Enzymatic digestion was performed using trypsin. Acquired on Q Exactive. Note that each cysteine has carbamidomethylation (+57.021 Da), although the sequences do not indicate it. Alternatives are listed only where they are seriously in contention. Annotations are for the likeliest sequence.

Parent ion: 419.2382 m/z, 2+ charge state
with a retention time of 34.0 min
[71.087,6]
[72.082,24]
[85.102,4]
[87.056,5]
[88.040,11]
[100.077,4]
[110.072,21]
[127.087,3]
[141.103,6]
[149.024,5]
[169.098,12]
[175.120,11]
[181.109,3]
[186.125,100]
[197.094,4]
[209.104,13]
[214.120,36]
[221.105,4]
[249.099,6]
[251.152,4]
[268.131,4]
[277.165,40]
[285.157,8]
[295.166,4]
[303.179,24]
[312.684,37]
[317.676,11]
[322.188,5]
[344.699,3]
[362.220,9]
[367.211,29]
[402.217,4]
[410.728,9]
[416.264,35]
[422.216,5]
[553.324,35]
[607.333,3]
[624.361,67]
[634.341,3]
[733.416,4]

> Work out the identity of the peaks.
{"175.120": "y1 +R", "303.179": "y3 +GA", "416.264": "y4 +L", "553.324": "y5 +H", "277.165": "y5 2+", "624.361": "y6 +A", "312.684": "y6 2+", "362.220": "y7 2+ +V", "214.120": "b2 +NV", "285.157": "b3 +A", "422.216": "b4 +H", "607.333": "y6-NH3", "197.094": "b2-NH3", "268.131": "b3-NH3", "87.056": "a1", "186.125": "a2", "410.728": "p-NH3 2+", "181.109": "internal-AH-CO", "209.104": "internal-AH", "251.152": "internal-HL", "322.188": "internal-AHL", "72.082": "V immonium", "110.072": "H immonium"}

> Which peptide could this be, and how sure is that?
NVAHLGAR (99%)

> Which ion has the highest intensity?
m/z: 186.125 | Ion: a2 | Description: the first 2 residues (NV), charge 1+, minus CO

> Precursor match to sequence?
Against the calculated m/z of 419.2381, the error is +0.2 ppm.

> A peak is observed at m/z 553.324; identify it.
Peak m/z 553.324 -> y5: the last 5 residues (HLGAR), charge 1+.